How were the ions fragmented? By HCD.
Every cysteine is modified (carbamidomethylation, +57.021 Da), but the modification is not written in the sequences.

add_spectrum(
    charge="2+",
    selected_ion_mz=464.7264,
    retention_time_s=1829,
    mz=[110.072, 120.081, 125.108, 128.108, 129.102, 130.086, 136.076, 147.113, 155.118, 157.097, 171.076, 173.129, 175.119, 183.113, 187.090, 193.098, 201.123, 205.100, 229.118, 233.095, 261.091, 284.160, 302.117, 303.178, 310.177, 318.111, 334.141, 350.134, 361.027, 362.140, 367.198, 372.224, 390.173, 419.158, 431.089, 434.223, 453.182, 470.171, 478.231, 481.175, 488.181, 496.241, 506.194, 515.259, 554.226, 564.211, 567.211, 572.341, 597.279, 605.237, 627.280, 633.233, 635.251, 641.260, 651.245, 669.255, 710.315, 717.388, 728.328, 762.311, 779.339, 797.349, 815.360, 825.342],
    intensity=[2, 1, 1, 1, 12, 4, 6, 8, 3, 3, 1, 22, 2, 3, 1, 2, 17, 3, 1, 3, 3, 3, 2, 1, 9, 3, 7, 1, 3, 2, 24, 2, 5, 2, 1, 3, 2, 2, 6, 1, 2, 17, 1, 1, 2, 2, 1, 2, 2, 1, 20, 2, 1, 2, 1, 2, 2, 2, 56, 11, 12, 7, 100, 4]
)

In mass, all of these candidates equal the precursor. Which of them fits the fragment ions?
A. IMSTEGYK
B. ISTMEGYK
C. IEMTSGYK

Result: B, ISTMEGYK.

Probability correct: 99%
Labelled peaks: 147.113 is y(1), 310.177 is y(2), 367.198 is y(3), 496.241 is y(4), 627.280 is y(5), 728.328 is y(6), 815.360 is y(7), 201.123 is b(2), 129.102 is y(1)-H2O, 130.086 is y(1)-NH3, 478.231 is y(4)-H2O, 710.315 is y(6)-H2O, 797.349 is y(7)-H2O, 183.113 is b(2)-H2O, 284.160 is b(3)-H2O, 173.129 is a(2), 205.100 is internal-TM-CO, 233.095 is internal-TM, 261.091 is internal-ME, 318.111 is internal-MEG, 350.134 is internal-EGY, 362.140 is internal-TME, 419.158 is internal-TMEG, 481.175 is internal-MEGY, 136.076 is imm Y